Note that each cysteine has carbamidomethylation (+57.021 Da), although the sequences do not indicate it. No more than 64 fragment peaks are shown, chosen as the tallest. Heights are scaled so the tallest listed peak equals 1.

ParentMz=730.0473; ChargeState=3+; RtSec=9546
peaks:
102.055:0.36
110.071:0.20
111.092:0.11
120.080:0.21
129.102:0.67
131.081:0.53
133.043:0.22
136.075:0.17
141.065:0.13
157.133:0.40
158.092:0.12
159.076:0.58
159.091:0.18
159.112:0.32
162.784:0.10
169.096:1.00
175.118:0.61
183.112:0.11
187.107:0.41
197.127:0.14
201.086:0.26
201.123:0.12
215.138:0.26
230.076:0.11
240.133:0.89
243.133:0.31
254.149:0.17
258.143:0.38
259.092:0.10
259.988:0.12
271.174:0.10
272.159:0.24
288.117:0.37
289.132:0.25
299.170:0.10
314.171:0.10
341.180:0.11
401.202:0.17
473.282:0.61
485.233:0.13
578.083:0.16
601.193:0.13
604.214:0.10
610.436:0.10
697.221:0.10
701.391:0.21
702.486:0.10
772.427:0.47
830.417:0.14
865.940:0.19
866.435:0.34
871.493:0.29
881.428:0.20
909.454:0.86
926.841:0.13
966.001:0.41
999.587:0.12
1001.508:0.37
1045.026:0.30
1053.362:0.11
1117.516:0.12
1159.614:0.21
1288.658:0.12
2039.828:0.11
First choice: VSALSAELEECKVALDNAIR
Match probability: 99%
Formula: C92H158N26O33S; Calculated monoisotopic mass: 2187.1205 Da; Explained intensity: 77%
Peak assignments:
y(1) 175.118
y(4) 473.282
y(6) 701.391
y(7) 772.427
y(8) 871.493
y(9) 999.587
y(10) 1159.614
y(11) 1288.658
y(14)++ 830.417
y(15)++ 865.940
y(16)++ 909.454
y(17)++ 966.001
y(18)++ 1001.508
y(19)++ 1045.026
b(2) 187.107
b(3) 258.143
y(1)-NH3 158.092
y(2)-NH3 271.174
b(2)-H2O 169.096
b(3)-H2O 240.133
a(2) 159.112
internal-SA-CO 131.081
internal-SA-H2O 141.065
internal-SA 159.076
internal-LS-H2O 183.112
internal-AE 201.086
internal-LS 201.123
internal-EL-CO 215.138
internal-DN 230.076
internal-EL 243.133
internal-SAL-H2O 254.149
internal-EE 259.092
internal-SAL 272.159
internal-SAE 288.117
internal-CK 289.132
internal-NAI 299.170
internal-AEL 314.171
internal-LSAE 401.202
immonium E 102.055
immonium C(cam) 133.043
y(15)++ 13C 866.435

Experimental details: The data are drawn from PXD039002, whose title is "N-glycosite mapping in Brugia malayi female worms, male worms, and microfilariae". Species sampled: Brugia malayi. Conditions of this sample: material: whole worms; time: adult male; treatment: PNGase F deglycosylation in 18O water; extract: total tryptic peptides (no enrichment). The protein sample was treated with trypsin for digestion. Instrument of acquisition: Q Exactive.